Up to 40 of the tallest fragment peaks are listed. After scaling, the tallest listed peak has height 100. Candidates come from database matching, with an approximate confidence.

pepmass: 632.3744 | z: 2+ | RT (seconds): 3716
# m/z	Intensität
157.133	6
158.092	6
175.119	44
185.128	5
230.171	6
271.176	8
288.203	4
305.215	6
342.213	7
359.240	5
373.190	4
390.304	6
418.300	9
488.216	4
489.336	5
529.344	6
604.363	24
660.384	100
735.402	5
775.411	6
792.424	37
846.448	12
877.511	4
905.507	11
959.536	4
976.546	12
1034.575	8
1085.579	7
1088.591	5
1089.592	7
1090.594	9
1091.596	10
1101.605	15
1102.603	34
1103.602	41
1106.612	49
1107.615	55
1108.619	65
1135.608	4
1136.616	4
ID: (+304.21)-LADMGIAIR - 99%
Elemental formula: C49[13C]7H99N13[15N]2O15S; Calculated monoisotopic mass: 1262.7341 Da; Mass error: +0.1 ppm; Matched intensity: 50%; Bond coverage: 8 of 8; Organism: Homo sapiens; Neutral mass: 1262.734 Da; Order not fixed by the main ion series: none
Annotation: 157.133 -> internal IA-CO; 158.092 -> y_1-NH3; 175.119 -> y_1; 185.128 -> internal IA; 271.176 -> y_2-NH3; 288.203 -> y_2; 305.215 -> cleaved tag; 342.213 -> y_3-NH3; 359.240 -> y_3; 373.190 -> internal MGIA; 390.304 -> a_1; 418.300 -> b_1; 489.336 -> b_2; 529.344 -> y_5; 604.363 -> b_3; 660.384 -> y_6; 735.402 -> b_4; 775.411 -> y_7; 792.424 -> b_5; 846.448 -> y_8; 877.511 -> a_6; 905.507 -> b_6; 976.546 -> b_7

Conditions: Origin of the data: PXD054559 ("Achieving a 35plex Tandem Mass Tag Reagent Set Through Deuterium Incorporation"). The sample was obtained from Homo sapiens. Recorded for this sample: material: cells. The digest was prepared with trypsin. Note that fragmentation was by HCD.